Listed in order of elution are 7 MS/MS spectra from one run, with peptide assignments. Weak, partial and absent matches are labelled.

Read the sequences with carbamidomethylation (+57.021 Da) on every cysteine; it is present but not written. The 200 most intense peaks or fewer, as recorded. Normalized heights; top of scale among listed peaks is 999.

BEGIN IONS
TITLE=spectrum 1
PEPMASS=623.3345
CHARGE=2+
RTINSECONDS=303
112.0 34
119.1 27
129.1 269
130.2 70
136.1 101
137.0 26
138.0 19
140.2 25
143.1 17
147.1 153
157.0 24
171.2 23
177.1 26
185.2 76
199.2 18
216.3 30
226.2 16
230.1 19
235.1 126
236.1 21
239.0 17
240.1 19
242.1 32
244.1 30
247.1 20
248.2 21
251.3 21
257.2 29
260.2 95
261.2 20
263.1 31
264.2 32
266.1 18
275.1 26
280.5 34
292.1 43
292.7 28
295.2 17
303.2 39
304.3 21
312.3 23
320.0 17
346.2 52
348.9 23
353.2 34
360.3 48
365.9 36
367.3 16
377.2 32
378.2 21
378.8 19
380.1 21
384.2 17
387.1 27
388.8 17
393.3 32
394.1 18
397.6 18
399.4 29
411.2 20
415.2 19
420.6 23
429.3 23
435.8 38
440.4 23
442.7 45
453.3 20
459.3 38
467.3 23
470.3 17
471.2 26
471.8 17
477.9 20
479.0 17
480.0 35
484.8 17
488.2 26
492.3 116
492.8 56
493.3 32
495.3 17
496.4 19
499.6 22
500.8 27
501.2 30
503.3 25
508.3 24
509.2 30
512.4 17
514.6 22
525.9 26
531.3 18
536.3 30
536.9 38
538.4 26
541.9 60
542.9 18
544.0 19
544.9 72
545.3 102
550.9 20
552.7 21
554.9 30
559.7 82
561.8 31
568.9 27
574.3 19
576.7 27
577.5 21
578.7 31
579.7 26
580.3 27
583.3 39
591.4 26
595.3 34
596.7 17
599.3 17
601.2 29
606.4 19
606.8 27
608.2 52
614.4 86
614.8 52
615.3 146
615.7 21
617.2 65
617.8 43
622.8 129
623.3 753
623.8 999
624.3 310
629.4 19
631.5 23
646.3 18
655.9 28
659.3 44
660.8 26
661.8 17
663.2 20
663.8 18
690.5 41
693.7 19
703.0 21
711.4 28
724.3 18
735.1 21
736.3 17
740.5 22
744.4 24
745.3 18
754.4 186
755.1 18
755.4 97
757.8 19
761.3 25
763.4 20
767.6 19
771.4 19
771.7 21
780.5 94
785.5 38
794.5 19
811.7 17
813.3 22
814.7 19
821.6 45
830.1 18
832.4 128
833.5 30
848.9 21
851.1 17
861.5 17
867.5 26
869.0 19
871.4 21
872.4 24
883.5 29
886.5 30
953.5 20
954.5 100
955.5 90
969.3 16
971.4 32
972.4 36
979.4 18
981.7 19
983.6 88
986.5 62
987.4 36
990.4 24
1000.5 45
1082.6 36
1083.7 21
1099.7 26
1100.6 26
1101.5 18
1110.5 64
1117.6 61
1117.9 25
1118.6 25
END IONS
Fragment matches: 129.1 (y1-H2O); 136.1 (immonium Y); 147.1 (y1); 264.2 (a2); 275.1 (b2-NH3); 292.1 (b2); 360.3 (y3); 471.2 (y4-NH3); 488.2 (y4); 492.3 (b4); 559.7 (y9++); 599.3 (y5-H2O); 614.4 (p-H2O++); 615.3 (p-NH3++); 629.4 (b5); 754.4 (y6); 867.5 (y7); 954.5 (y8); 1000.5 (b8); 1117.6 (y9)
Candidate: KYSIHEQNVK, probability 0.99
Mass error: +2.5 ppm | Bonds covered: 9 of 9 | Protein's organism: Nitrosopumilus maritimus

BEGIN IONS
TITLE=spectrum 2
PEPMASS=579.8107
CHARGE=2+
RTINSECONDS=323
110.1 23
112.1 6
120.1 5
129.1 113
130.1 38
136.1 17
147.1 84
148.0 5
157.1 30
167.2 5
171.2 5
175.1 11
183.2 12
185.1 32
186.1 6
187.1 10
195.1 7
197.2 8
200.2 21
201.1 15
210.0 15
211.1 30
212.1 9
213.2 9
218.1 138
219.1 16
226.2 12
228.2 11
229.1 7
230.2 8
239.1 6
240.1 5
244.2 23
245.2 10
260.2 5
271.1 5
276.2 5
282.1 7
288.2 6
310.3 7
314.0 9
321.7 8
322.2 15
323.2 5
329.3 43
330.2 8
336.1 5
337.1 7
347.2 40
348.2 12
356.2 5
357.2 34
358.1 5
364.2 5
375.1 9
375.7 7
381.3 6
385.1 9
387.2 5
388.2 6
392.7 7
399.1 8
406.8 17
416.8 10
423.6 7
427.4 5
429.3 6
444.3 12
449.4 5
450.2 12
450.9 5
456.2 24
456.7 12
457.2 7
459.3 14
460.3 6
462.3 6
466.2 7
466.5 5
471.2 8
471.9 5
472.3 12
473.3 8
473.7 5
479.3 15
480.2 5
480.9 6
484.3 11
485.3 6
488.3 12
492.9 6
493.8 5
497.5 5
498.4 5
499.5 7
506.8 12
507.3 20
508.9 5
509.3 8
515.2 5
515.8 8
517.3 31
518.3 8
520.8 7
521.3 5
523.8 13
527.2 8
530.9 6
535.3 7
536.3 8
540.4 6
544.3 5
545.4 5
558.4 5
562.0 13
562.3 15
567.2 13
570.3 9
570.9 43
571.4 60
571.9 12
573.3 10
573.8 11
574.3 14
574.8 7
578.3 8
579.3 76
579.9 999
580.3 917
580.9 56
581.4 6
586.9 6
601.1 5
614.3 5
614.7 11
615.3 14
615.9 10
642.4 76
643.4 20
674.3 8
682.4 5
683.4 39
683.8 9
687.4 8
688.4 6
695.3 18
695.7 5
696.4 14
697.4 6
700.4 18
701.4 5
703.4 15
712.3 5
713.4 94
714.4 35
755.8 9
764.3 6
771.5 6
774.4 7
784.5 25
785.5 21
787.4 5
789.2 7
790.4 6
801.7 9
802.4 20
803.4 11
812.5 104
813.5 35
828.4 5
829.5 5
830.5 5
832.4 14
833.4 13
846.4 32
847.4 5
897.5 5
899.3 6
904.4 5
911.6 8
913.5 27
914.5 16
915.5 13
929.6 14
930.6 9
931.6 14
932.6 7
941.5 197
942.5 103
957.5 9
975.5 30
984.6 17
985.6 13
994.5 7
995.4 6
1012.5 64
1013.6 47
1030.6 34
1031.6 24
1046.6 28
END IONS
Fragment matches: 129.1 (y1-H2O); 147.1 (y1); 211.1 (b2-NH3); 218.1 (y2); 228.2 (b2); 310.3 (b3-NH3); 329.3 (y3-H2O); 347.2 (y3); 357.2 (b7++); 406.8 (b8++); 456.2 (b4); 509.3 (b5-H2O); 517.3 (y5); 518.3 (y5 M+1); 570.9 (p-H2O++); 642.4 (b6); 643.4 (b6 M+1); 695.3 (b7-H2O); 703.4 (y7); 713.4 (b7); 714.4 (b7 M+1); 784.5 (a8); 812.5 (b8); 813.5 (b8 M+1); 832.4 (y8); 941.5 (b9); 942.5 (b9 M+1); 984.6 (a10); 994.5 (b10-H2O); 1012.5 (b10); 1013.6 (b10 M+1)
Candidate: ARVEADAVEAK, probability 0.99
Mass error: +2.4 ppm | Bonds covered: 8 of 10 | Protein's organism: Nitrosopumilus maritimus

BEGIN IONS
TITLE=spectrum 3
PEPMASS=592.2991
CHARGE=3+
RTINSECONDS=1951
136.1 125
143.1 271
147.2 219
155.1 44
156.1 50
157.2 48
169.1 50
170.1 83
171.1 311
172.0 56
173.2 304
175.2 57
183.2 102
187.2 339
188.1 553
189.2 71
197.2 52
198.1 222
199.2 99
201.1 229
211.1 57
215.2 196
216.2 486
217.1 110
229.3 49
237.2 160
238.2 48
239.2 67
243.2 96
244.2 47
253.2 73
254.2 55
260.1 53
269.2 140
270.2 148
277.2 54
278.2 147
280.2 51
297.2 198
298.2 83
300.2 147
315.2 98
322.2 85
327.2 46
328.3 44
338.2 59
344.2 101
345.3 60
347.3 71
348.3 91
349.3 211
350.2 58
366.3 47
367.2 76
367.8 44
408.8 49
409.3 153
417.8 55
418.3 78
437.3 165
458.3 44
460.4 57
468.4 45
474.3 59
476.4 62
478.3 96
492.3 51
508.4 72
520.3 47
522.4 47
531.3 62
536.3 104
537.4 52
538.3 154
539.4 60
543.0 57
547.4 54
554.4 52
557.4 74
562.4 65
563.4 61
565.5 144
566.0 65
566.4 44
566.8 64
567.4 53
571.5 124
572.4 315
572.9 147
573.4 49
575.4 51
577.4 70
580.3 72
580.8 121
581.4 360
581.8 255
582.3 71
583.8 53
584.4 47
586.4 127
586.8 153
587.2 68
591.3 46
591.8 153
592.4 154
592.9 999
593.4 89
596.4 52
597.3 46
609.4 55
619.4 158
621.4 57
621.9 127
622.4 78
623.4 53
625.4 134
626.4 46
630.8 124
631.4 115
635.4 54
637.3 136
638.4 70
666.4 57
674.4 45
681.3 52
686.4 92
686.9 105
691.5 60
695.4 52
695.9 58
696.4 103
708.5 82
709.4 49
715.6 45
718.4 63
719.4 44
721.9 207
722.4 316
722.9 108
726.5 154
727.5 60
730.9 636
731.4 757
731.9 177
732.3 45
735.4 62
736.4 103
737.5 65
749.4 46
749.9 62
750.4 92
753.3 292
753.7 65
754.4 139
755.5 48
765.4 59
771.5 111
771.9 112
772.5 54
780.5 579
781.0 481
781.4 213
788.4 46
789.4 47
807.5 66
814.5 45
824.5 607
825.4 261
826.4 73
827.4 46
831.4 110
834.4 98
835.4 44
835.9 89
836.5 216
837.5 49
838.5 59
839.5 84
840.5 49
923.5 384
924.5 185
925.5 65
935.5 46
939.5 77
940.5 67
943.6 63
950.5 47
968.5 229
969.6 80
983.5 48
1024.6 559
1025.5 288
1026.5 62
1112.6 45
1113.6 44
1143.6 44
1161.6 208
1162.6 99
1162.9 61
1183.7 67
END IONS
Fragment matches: 147.2 (y1); 188.1 (a2); 198.1 (b2-H2O); 216.2 (b2); 278.2 (y2); 297.2 (b3-H2O); 315.2 (b3); 349.3 (y3); 350.2 (y3 M+1); 476.4 (b9++); 478.3 (y4); 581.4 (y11++); 596.4 (b6-H2O); 625.4 (y5); 626.4 (y5 M+1); 630.8 (y12++); 695.4 (y13++); 696.4 (y6); 730.9 (y14++); 735.4 (y7-H2O); 736.4 (y7-NH3); 749.4 (b15++); 753.3 (y7); 780.5 (y15++); 824.5 (y8); 825.4 (y8 M+1); 923.5 (y9); 924.5 (y9 M+1); 1024.6 (y10); 1025.5 (y10 M+1); 1161.6 (y11); 1162.6 (y11 M+1)
Candidate: NTVAEVHTVAGAFEAMK, probability 0.99
Mass error: +2.0 ppm | Bonds covered: 15 of 16 | Protein's organism: Nitrosopumilus maritimus

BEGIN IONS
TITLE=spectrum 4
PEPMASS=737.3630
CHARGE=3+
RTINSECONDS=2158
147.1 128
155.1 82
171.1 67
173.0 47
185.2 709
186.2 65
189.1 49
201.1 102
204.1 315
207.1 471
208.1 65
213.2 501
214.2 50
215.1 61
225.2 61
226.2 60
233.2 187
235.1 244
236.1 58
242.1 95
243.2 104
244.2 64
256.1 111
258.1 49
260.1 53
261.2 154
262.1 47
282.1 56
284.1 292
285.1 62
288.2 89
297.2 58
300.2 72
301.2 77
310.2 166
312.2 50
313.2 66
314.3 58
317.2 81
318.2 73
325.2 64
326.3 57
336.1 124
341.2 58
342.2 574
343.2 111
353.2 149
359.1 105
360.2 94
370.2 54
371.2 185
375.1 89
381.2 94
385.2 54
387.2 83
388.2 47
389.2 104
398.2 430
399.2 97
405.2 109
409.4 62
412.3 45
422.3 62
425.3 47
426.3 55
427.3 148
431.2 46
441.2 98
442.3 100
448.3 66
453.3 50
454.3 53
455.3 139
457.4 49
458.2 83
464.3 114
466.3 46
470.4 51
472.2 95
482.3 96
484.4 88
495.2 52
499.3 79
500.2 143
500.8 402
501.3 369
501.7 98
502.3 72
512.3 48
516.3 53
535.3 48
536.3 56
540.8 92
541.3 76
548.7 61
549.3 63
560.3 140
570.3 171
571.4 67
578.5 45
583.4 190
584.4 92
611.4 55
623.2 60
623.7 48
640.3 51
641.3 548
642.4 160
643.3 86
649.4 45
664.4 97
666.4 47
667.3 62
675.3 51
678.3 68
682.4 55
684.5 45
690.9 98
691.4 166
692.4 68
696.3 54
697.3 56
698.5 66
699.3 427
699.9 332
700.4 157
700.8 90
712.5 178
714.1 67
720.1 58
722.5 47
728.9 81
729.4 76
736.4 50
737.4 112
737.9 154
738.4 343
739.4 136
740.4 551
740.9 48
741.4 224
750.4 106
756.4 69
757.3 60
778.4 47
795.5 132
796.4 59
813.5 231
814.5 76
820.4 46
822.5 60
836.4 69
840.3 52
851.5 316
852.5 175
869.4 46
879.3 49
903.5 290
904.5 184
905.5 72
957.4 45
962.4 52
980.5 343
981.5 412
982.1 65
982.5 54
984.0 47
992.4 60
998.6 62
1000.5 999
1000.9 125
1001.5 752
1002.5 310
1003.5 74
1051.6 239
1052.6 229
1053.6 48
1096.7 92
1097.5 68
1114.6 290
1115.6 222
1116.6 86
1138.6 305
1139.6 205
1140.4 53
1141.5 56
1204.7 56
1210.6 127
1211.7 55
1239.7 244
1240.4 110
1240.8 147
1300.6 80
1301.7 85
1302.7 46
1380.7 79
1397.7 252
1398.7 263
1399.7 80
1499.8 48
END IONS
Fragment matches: 147.1 (y1); 185.2 (a2); 213.2 (b2); 310.2 (y2); 342.2 (b3); 427.3 (a4); 441.2 (y3); 455.3 (b4); 484.4 (b10++ or a5); 500.8 (y8++); 512.3 (b5); 570.3 (y4); 571.4 (y4 M+1); 583.4 (b6); 584.4 (b6 M+1); 641.3 (y5); 642.4 (y5 M+1); 699.3 (y12++); 712.5 (b7); 740.4 (y6); 795.5 (b8-H2O); 796.4 (b8-H2O M+1); 813.5 (b8); 903.5 (y7); 904.5 (y7 M+1); 1000.5 (y8); 1096.7 (b11); 1114.6 (y9); 1115.6 (y9 M+1); 1210.6 (b12); 1211.7 (b12 M+1); 1300.6 (y11); 1397.7 (y12); 1398.7 (y12 M+1)
Candidate: LVELGAETPGENPYVAEMYK, probability 0.99
Mass error: +2.7 ppm | Bonds covered: 17 of 19 | Protein's organism: Nitrosopumilus maritimus

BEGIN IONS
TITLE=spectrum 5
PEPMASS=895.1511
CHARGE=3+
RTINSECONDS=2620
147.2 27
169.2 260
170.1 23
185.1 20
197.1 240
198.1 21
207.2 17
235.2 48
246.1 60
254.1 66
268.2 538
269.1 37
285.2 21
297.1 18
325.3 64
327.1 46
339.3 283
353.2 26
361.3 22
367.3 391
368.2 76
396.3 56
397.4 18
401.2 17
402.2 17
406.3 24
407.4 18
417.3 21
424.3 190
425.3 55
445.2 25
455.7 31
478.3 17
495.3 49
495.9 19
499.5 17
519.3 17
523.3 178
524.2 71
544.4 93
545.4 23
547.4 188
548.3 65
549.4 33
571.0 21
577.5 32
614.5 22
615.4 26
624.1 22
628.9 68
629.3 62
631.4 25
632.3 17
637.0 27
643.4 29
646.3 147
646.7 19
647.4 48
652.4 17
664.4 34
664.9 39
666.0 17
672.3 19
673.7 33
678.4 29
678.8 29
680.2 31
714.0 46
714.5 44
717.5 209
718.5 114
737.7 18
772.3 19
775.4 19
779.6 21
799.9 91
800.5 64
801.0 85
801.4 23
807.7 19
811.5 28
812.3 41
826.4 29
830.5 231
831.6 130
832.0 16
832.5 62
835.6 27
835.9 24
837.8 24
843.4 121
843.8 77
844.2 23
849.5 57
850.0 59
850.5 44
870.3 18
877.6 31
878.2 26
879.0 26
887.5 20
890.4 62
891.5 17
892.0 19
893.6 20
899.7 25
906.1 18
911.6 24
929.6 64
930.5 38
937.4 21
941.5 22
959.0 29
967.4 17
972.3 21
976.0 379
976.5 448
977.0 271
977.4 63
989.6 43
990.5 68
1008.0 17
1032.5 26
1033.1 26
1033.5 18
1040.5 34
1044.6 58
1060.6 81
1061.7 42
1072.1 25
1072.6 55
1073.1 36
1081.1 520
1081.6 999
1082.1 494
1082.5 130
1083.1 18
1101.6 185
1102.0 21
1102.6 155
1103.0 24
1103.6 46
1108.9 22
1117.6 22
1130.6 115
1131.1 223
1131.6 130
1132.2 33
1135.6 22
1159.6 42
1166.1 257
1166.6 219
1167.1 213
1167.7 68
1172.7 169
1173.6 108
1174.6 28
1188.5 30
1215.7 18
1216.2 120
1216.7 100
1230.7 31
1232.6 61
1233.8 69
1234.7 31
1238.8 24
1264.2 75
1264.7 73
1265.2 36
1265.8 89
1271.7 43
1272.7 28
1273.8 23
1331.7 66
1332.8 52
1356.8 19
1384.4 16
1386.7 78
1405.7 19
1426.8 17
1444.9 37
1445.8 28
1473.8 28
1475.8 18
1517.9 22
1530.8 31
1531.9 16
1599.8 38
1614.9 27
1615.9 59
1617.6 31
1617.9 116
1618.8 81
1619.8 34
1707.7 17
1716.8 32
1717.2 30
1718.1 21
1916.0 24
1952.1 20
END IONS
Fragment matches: 147.2 (y1); 254.1 (b3); 353.2 (b4); 361.3 (y3); 367.3 (b8++); 424.3 (b5); 425.3 (b5 M+1); 523.3 (b6); 524.2 (b6 M+1); 547.4 (y5); 548.3 (y5 M+1); 629.3 (y6-NH3); 646.3 (y6); 717.5 (y7); 718.5 (y7 M+1); 830.5 (y8 or b9); 843.4 (y26+++); 929.6 (y9); 930.5 (y9 M+1); 976.0 (y20++); 1032.5 (y21++); 1044.6 (y10); 1081.1 (y22++); 1101.6 (y11); 1130.6 (y23++); 1166.1 (y24++); 1172.7 (y12); 1173.6 (y12 M+1); 1264.2 (y26++); 1271.7 (y13); 1272.7 (y13 M+1); 1386.7 (y14); 1473.8 (y15); 1530.8 (y16); 1531.9 (y16 M+1); 1617.9 (y17); 1618.8 (y17 M+1); 1716.8 (y18)
Candidate: GVPVAVPLPHVSGSDVAGDVIAVGEDVK, probability 0.99
Mass error: +3.2 ppm | Bonds covered: 22 of 27 | Protein's organism: Nitrosopumilus maritimus

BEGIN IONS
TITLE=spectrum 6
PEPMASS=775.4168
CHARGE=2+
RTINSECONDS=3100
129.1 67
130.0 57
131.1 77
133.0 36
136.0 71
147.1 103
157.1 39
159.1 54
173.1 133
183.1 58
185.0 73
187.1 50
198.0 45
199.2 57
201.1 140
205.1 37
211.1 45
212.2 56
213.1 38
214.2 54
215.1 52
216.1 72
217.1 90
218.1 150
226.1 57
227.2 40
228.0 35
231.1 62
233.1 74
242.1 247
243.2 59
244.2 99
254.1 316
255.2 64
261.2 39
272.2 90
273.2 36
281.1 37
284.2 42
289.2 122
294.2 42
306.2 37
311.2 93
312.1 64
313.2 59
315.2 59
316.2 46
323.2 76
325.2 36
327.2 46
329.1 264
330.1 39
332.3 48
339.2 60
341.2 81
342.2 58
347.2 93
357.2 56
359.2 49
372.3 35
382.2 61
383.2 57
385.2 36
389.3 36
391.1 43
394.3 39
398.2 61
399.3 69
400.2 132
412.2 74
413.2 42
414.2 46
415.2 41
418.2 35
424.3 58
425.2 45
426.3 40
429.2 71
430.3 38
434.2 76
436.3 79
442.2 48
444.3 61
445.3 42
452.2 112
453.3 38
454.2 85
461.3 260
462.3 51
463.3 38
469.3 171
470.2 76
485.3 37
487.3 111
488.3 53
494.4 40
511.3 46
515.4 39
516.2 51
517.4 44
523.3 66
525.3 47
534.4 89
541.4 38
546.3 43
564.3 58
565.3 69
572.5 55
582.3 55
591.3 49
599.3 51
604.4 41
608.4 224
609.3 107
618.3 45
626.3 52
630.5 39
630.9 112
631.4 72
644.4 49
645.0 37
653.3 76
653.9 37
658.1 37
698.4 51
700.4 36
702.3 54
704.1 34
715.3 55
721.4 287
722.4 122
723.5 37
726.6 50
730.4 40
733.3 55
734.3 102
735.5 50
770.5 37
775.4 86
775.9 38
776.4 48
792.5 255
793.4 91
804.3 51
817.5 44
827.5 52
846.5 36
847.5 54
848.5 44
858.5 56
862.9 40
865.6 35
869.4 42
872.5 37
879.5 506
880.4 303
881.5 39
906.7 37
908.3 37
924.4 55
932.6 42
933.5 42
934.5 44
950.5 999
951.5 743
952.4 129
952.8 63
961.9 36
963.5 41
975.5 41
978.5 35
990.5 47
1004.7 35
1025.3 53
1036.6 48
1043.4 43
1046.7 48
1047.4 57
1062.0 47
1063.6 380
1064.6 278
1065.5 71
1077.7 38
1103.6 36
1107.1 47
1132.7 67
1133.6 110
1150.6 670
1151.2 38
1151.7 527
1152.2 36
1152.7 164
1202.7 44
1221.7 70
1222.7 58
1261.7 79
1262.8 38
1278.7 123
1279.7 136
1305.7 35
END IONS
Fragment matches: 131.1 (a2); 147.1 (y1); 159.1 (b2); 201.1 (y2-NH3); 218.1 (y2); 244.2 (a3); 254.1 (b3-H2O); 272.2 (b3); 329.1 (y3-H2O); 347.2 (y3); 372.3 (a4); 382.2 (b4-H2O); 400.2 (b4); 444.3 (y4-NH3); 461.3 (y4); 462.3 (y4 M+1); 469.3 (b5-H2O); 487.3 (b5); 608.4 (y5); 609.3 (y5 M+1); 630.9 (y12-H2O++); 721.4 (y6); 722.4 (y6 M+1); 792.5 (y7); 793.4 (y7 M+1); 879.5 (y8); 880.4 (y8 M+1); 933.5 (y9-NH3); 950.5 (y9); 951.5 (y9 M+1); 1063.6 (y10); 1064.6 (y10 M+1); 1133.6 (y11-NH3); 1150.6 (y11); 1261.7 (y12-NH3); 1262.8 (y12-NH3 M+1); 1278.7 (y12)
Candidate: ASLQSIASALFNEAK, probability 0.99
Mass error: +2.8 ppm | Bonds covered: 13 of 14 | Protein's organism: Nitrosopumilus maritimus

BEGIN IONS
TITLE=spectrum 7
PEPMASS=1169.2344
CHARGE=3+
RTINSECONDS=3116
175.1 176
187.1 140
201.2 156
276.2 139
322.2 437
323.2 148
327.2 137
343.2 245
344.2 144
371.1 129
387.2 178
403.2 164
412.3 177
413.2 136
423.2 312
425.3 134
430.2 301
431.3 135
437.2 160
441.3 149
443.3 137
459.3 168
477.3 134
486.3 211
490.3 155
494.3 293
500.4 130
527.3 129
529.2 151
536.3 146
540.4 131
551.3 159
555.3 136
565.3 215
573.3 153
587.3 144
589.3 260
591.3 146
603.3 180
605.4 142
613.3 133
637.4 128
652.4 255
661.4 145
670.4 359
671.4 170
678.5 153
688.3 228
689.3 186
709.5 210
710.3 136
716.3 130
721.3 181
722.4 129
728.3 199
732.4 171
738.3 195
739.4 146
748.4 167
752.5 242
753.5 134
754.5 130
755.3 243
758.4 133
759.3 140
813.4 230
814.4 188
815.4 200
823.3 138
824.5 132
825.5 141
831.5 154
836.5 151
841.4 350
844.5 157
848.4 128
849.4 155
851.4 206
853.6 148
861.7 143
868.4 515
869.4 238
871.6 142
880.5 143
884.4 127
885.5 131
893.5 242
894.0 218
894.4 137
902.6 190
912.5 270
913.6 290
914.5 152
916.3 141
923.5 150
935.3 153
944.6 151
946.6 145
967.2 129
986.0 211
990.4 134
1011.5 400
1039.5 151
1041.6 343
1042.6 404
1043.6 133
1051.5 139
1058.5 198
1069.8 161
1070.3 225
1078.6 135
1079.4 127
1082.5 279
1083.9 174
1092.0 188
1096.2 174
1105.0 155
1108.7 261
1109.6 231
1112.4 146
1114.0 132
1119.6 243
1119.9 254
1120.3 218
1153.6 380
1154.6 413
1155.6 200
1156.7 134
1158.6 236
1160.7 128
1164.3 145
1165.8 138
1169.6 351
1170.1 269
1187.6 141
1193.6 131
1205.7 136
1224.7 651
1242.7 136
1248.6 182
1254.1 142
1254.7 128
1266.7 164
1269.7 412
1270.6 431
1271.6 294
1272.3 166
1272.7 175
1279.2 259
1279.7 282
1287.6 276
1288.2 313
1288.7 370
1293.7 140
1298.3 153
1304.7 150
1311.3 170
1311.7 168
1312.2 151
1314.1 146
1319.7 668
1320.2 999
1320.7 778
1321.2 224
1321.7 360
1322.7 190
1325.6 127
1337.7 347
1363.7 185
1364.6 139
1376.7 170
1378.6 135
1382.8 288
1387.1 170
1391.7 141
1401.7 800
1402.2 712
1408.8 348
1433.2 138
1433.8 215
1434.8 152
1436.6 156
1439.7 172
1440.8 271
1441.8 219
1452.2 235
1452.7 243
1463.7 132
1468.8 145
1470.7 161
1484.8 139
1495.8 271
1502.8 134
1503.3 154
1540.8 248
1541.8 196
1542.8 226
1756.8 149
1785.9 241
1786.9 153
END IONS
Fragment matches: 175.1 (y1); 423.2 (b3); 494.3 (b4); 709.5 (y6); 755.3 (b6); 868.4 (b7); 869.4 (b7 M+1); 893.5 (y16++); 1078.6 (b9); 1224.7 (y11); 1270.6 (b23++); 1319.7 (y24++); 1468.8 (y13); 1785.9 (y16); 1786.9 (y16 M+1)
Candidate: FCDAFNIPIITLVDTPGYM[Oxidation]PGSNQEHNGIIR, probability 0.80; alternatively FCDAFNIPIITLVDTP[Oxidation]GYMPGSNQEHNGIIR, probability 0.05
The peaks do not settle the modification site.
Protein's organism: Nitrosopumilus maritimus

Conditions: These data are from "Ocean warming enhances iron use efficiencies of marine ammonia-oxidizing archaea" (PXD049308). The sample analysed here came from Nitrosopumilus maritimus SCM1. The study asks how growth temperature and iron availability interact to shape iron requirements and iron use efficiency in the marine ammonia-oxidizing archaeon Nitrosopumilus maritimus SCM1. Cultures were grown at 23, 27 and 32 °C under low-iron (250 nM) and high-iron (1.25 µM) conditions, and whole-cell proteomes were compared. Conditions of this sample: strain: SCM1; material: whole cells; medium: trace metal clean medium with 1 mM ammonia. Digest: trypsin. Instrument = Orbitrap Fusion. Fragment tolerance: 0.5 m/z.